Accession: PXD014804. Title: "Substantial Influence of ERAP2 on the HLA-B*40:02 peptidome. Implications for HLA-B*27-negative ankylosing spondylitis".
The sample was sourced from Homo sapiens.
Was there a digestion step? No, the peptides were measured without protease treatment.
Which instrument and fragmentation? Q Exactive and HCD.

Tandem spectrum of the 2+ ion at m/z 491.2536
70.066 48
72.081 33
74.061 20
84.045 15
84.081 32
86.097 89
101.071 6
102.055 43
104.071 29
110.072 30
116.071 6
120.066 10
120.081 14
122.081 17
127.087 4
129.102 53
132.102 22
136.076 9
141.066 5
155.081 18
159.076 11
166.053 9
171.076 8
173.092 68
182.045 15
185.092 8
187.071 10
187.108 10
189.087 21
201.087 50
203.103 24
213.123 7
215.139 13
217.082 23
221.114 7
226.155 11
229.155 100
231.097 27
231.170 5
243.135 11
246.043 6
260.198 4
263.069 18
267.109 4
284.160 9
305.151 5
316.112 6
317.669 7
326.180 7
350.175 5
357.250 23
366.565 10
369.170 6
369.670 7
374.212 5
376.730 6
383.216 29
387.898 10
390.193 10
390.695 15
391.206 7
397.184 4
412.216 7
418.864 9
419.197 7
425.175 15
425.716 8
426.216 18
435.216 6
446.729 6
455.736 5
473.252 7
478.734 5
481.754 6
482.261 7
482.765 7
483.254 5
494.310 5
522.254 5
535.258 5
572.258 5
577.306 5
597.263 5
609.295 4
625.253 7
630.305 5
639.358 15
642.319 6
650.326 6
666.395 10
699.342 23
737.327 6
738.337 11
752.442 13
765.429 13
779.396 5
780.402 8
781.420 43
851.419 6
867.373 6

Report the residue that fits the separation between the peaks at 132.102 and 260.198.
The match is lysine (K): gap 128.096, residue mass 128.095.

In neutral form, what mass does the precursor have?
Taking the proton mass 1.00728 off the m/z and then multiplying by 2 gives 980.493 Da.

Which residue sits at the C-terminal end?
L/I, that is, leucine or isoleucine.

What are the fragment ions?
* 132.10 = y1
* 260.20 = y2
* 357.25 = y3
* 494.31 = y4
* 666.40 = y6
* 781.42 = y7
* 455.74 = y8²⁺
* 201.09 = b2
* 316.11 = b3
* 625.25 = b6
* 446.73 = y8-H2O²⁺
* 173.09 = a2
* 597.26 = a6
* 425.18 = int DTAH
* 70.07 = Imm-P
* 74.06 = Imm-T
* 84.05 = Imm-E-H2O
* 84.08 = Imm-K-NH3
* 86.10 = Imm-L/I
* 102.06 = Imm-E
* 110.07 = Imm-H

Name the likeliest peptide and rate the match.
AEDTAHPKL (confidence 0.99)

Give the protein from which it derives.
E3 ubiquitin-protein ligase TRIM4 (TRIM4, Q9C037), residues 312 to 320.